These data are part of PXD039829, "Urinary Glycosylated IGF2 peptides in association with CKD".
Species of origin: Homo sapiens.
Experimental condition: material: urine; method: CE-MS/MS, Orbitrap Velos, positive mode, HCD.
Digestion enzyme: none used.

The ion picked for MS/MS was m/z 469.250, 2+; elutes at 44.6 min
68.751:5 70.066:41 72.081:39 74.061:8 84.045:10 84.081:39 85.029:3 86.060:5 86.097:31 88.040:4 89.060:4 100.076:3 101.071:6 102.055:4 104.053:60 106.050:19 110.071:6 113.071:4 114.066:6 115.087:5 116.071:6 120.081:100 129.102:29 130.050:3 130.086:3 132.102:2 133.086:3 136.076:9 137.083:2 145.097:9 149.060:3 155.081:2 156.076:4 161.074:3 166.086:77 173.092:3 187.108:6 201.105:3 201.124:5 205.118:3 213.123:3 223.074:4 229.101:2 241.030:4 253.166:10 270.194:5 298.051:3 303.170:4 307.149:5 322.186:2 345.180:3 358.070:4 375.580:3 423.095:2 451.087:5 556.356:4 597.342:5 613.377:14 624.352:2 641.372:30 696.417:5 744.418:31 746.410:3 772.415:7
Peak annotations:
120.081	Imm-F
166.086	y1+
104.053	Imm-M
72.081	Imm-V
86.097	Imm-L/I
744.418	a8+
641.372	b7+
613.377	a7+
253.166	b2-NH3+
74.061	Imm-T
772.415	b8+
270.194	b2+
624.352	b7-NH3+
Top hit: IRVGGTGMF (30%); else something else (70%)
Measured neutral mass: 936.485 Da